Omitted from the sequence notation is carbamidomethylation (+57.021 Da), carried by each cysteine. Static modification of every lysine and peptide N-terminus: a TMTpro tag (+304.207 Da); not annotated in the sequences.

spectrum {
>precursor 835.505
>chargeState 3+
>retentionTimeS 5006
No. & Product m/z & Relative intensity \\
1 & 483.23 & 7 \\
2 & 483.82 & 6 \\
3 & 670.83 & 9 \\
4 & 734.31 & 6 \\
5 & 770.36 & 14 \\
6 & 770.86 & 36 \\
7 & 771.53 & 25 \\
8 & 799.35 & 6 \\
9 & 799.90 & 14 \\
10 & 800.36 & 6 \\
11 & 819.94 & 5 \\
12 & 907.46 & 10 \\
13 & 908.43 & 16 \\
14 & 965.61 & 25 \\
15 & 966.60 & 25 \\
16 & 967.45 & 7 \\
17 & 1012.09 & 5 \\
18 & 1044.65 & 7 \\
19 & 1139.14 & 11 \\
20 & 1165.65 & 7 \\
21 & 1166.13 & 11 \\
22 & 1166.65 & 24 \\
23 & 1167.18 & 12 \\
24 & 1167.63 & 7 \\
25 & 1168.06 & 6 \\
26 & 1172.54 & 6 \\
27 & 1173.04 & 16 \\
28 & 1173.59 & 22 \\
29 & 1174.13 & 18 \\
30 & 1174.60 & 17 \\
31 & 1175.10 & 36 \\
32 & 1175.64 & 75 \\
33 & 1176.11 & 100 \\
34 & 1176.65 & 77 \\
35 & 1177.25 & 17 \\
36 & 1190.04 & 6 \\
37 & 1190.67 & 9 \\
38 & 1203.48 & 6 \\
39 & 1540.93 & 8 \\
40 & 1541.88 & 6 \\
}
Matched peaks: 483.23 b3++, 670.83 y8++, 770.86 y10++, 799.90 b6++, 907.46 y7, 965.61 b3, 1166.13 b12++
Peptide candidates:
#1 LKDAEKPVLFFER - 90%
Modifications: only the fixed ones
Molecular formula: C99[13C]21H193N21[15N]6O29
Monoisotopic mass: 2503.4984 Da
Intensity explained: 16%
Bond coverage: 4 of 12
Observed mass: 2503.493 Da
Order not fixed by the main ion series: L1-D3, A4-E5, P7-E12

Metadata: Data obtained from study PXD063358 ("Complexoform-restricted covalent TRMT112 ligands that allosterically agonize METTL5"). Sample organism: Homo sapiens. Conditions of this sample: strain: Ramos; material: cells; extract: streptavidin enrichment of probe-labelled proteins (protein-directed ABPP); method: TMT multiplex, MS3, Orbitrap; multiplexed conditions: DMSO or competitors FWG-1A, FWG-1B, FWG-2A, FWG-2B (50 µM, 3 h) followed by alkyne probes FWG-3A, FWG-3B, FWG-4A, FWG-4B (10 µM, 1 h); fraction: 09. Digestion of the proteins employed trypsin. Fragmentation = CID. The fragment scans are low resolution (about ±0.5 m/z).